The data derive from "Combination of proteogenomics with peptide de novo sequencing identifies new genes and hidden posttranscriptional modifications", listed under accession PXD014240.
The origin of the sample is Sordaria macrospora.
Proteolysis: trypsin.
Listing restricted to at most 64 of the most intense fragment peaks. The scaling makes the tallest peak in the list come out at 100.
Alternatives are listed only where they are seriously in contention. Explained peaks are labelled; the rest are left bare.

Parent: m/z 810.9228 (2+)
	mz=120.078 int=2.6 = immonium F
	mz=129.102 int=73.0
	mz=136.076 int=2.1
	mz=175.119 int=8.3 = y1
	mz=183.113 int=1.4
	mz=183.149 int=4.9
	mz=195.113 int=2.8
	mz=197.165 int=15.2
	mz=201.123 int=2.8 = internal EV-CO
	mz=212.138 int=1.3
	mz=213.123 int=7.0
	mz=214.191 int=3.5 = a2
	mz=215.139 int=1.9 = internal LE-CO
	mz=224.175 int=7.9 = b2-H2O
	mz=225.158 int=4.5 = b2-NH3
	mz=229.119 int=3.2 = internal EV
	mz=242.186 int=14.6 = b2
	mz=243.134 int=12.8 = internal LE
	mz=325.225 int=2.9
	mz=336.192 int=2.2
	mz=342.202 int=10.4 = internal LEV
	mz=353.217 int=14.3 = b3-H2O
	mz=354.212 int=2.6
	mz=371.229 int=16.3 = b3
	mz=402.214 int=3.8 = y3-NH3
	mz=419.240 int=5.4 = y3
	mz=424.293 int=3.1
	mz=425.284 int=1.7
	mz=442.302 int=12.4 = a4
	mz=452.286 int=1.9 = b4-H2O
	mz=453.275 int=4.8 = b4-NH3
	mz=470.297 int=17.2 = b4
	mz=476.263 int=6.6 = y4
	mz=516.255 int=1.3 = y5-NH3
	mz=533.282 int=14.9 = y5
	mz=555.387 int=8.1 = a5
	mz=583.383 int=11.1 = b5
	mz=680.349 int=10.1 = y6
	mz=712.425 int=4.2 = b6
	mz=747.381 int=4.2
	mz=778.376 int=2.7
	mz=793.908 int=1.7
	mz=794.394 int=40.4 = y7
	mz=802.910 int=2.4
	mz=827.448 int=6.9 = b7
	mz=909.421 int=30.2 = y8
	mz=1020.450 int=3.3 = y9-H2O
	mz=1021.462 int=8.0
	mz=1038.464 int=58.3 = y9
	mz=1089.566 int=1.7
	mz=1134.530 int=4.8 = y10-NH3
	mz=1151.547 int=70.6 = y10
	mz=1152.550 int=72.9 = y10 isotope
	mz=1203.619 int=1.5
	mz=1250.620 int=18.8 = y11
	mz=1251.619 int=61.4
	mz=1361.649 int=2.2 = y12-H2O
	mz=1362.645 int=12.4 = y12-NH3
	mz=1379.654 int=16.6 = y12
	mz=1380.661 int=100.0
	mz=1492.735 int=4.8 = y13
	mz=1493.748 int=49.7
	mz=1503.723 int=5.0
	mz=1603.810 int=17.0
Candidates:
- KLEVLEDNFGGPFR | near certain, 99%
Mods: none; Elemental formula: C74H113N19O22; Error: +0.2 ppm; Bond coverage: 12 of 13; Order not fixed by the main ion series: P12-F13